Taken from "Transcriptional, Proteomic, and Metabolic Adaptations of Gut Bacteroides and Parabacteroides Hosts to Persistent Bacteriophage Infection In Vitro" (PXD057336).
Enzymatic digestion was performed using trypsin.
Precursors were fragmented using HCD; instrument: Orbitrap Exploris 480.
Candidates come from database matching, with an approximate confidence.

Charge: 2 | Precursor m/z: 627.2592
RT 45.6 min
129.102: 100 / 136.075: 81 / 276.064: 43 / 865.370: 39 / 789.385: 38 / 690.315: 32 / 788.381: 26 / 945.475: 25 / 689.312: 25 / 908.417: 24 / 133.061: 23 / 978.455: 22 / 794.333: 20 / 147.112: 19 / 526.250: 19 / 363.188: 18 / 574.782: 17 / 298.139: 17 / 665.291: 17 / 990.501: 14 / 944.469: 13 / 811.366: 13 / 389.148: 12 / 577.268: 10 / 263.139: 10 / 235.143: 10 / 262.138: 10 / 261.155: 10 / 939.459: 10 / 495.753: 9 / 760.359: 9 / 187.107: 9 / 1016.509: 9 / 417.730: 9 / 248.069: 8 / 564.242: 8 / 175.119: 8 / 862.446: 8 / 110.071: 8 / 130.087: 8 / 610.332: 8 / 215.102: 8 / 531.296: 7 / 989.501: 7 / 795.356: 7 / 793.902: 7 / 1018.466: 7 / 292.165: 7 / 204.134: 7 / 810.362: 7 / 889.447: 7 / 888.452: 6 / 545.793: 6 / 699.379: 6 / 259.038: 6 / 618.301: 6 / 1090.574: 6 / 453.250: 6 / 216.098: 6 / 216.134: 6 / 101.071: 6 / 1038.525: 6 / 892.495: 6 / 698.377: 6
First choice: DC[+57.0215]LAETGMDNK (0.99)
Modified residues: carbamidomethylation on C2; Chemical formula: C48H80N14O21S2; Calculated mass: 1252.5064 Da; Precursor mass error: -2.0 ppm; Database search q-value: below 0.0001; Residues the ladder does not order: D1-C2, G7-D9
Peak identities:
129.102: y1-H2O
130.087: y1-NH3
147.112: y1
248.069: a2
261.155: y2
276.064: b2
389.148: b3
564.242: y5
665.291: y6
794.333: y7
865.370: y8
978.455: y9
Further peaks fit a co-eluting peptide: YKKPTDGAAGVVYYTDK, charge 3, m/z 625.99; its peaks: y2 262.138, b2 292.165, y3 363.188, y4 526.250, y5 689.312, y6 788.381, y8 944.469, b10 989.501